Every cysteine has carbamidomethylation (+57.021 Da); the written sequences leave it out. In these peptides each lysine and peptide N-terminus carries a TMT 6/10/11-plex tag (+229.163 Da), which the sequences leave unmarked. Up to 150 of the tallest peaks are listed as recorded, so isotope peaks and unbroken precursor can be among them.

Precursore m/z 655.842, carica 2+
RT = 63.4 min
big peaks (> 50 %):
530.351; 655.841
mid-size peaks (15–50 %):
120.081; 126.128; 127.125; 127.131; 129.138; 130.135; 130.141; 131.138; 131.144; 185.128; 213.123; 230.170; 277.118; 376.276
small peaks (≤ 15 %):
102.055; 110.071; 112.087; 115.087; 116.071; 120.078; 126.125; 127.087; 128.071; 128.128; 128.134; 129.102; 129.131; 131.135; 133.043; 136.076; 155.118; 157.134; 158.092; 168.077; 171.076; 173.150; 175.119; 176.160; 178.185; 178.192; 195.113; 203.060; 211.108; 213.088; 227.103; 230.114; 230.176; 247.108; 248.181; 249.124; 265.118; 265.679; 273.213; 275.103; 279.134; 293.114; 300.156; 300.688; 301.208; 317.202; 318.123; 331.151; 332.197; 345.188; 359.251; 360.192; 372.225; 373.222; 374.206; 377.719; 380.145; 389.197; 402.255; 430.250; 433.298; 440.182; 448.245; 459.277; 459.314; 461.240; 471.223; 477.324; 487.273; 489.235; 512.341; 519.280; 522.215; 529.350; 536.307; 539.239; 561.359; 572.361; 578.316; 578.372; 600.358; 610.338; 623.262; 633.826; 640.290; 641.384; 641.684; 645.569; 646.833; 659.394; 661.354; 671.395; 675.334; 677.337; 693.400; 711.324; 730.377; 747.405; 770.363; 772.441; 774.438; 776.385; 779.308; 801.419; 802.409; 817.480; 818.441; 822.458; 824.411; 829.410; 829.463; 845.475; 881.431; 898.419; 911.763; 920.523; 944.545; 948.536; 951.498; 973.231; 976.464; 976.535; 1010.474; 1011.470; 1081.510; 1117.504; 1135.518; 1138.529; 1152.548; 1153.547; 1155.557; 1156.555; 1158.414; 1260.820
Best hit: AEGLATGFCR - 0.99
Modifications: only the fixed ones
Monoisotopic mass: 1309.6652 Da
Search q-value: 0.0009
Organism: Homo sapiens
Residues whose order the peaks leave open: none
Peak annotations:
- 175.119: y1
- 539.239: y4
- 640.290: y5
- 711.324: y6
- 824.411: y7
- 881.431: y8
- 1010.474: y9
- 301.208: b1
- 430.250: b2
- 487.273: b3
- 600.358: b4
- 671.395: b5
- 772.441: b6
- 829.463: b7
- 976.535: b8
- 158.092: y1-NH3
- 318.123: y2-NH3
- 522.215: y4-NH3
- 623.262: y5-NH3
- 273.213: a1
- 402.255: a2
- 459.277: a3
- 572.361: a4
- 948.536: a8
- 646.833: parent-H2O^2
- 655.841: parent^2
- 102.055: immonium E
- 112.087: immonium R-NH3
- 120.081: immonium F
- 133.043: immonium C(cam)
- 230.170: cleaved tag
- 126.125: reporter
- 126.128: reporter
- 127.125: reporter
- 127.131: reporter
- 128.128: reporter
- 128.134: reporter
- 129.131: reporter
- 129.138: reporter
- 130.135: reporter
- 130.141: reporter
- 131.135: reporter
- 131.138: reporter
- 131.144: reporter

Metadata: Species: Homo sapiens. The study examines how exposure to conventional glucose-based peritoneal dialysis fluid changes the proteome of peritoneal vascular endothelium. Omental arterioles were micro-dissected from biopsies of children on peritoneal dialysis and of age-matched controls with normal renal function, then compared by TMT multiplexed proteomics; a parallel in vitro endothelial cell model tested dialysis fluid with and without alanyl-glutamine. The protein sample was treated with trypsin for digestion. Acquisition: HCD on Q Exactive.